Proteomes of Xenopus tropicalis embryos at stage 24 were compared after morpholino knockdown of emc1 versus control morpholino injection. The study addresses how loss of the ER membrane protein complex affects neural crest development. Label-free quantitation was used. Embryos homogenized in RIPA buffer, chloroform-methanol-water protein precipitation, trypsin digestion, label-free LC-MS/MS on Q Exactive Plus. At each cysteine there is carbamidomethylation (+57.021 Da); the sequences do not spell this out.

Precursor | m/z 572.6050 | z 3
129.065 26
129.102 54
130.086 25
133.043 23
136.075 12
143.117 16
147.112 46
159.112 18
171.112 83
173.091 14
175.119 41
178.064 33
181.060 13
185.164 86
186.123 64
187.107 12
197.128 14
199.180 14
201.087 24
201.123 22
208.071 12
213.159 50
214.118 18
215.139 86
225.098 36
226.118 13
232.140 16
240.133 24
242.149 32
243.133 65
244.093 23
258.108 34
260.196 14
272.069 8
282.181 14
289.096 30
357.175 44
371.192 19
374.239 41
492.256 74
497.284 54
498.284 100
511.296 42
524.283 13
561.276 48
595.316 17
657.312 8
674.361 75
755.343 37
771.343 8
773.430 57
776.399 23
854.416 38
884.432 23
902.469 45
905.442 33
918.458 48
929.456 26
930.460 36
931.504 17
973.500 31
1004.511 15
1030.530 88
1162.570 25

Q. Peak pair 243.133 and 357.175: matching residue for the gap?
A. The gap amounts to 114.042; the matching residue is asparagine (N) at residue mass 114.043.

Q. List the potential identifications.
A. IENVGTVESKS(ph)PYGR (confidence 0.95)

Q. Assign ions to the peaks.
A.
- 136.075: imm. Y
- 175.119: y1
- 215.139: a2
- 232.140: y2
- 243.133: b2
- 357.175: b3
- 492.256: y4
- 561.276: y5-H3PO4
- 771.343: b14++
- 776.399: y7-H3PO4
- 905.442: y8-H3PO4
- 929.456: b9
- 1004.511: y9-H3PO4

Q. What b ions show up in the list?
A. b2, b3, b9 and b14.

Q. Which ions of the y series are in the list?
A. y1, y2 and y4.

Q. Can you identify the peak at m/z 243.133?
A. m/z 243.133 = b2; the first 2 residues (IE), charge 1+.

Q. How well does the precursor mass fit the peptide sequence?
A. Calculation gives m/z 572.6049, hence an error of +0.3 ppm.